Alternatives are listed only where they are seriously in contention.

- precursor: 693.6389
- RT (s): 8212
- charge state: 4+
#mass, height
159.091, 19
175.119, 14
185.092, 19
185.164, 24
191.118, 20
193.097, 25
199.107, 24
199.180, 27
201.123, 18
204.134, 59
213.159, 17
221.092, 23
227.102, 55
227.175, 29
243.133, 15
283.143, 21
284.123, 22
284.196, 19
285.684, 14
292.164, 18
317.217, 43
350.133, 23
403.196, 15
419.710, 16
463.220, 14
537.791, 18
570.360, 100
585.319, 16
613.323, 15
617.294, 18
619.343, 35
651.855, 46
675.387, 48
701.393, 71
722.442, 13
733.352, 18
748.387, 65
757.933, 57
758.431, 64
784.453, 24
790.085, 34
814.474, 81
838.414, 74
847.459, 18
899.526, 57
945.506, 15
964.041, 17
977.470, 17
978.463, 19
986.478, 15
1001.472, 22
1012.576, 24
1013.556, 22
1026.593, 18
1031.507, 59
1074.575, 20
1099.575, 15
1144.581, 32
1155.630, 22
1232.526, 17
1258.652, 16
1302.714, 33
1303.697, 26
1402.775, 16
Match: YKVDIEPEGILLVFENKDVPGVIGK
Probability correct: 99%
Modifications: none
Precursor mass error: +3.9 ppm
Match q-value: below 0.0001
Protein match: D-3-phosphoglycerate dehydrogenase (serA, O67741)
Residues: 451-475
Protein's organism: Aquifex aeolicus
Precursor neutral mass: 2770.526 Da
Peak annotations: 185.164 [int LV-CO], 199.107 [int EP-CO], 199.180 [int IL-CO], 204.134 [y2], 213.159 [int LV], 227.102 [int EP], 227.175 [int IL], 243.133 [int IE], 284.123 [int PEG], 284.196 [int GIL], 285.684 [y6++], 292.164 [b2], 317.217 [y3], 570.360 [y6], 619.343 [b5], 651.855 [y12++], 675.387 [y19+++], 701.393 [y13++], 748.387 [b6], 757.933 [y14++], 758.431 [y14++ isotope], 784.453 [y8], 814.474 [y15++], 899.526 [y17++], 964.041 [y18++], 1012.576 [y19++], 1026.593 [y10], 1031.507 [b9], 1144.581 [b10], 1155.630 [y11], 1302.714 [y12]

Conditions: Material from Aquifex aeolicus was analysed. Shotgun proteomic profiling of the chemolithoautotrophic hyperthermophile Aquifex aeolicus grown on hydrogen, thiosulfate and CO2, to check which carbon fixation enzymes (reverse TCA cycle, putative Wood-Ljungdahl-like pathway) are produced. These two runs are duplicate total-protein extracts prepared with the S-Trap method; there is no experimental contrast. Sample conditions: strain: VF5; material: cells; medium: SME mineral medium with H2/CO2 and thiosulfate; time: late exponential phase; extract: soluble fraction. Protein cleavage by trypsin. For these measurements the instrument was Q Exactive and fragmentation was done by HCD.